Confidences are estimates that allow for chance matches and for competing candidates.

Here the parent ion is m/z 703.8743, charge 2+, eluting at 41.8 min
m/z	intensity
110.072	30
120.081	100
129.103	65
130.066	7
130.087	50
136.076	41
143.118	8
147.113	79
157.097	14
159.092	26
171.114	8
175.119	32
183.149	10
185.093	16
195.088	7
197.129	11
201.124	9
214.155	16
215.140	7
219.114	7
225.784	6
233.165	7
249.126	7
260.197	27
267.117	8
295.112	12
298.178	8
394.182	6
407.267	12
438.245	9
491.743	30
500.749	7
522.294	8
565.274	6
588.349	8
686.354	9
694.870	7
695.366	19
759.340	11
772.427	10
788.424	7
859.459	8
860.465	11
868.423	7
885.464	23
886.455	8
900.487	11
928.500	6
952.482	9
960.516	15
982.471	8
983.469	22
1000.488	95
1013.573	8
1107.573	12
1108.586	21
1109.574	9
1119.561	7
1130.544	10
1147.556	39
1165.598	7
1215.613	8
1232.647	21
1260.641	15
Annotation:
120.081,immonium F
129.103,y1-H2O+
130.087,y1-NH3+
143.118,internal IG-CO
147.113,y1+
171.114,internal IG
214.155,a2+
219.114,internal AF
260.197,y2+
407.267,y3+
438.245,b4-NH3+
491.743,b9-H2O++
500.749,b9++
522.294,y4+
565.274,b10-H2O++
694.870,prec-H2O++
695.366,prec-NH3++
885.464,b8+
952.482,y8+
982.471,b9-H2O+
983.469,b9-NH3+
1000.488,b9+
1108.586,y9+
1119.561,a10+
1147.556,b10+
1165.598,y10+
1232.647,a11+
1260.641,b11+
Assignment: QIGRPAFDDFLK, 99%
Precursor mass error: -1.0 ppm
Explained intensity: 63%
Observed mass: 1405.734 Da
Order taken from the database: Q1-I2, P5-D8

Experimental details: Protein cleavage by trypsin. The method of fragmentation was HCD.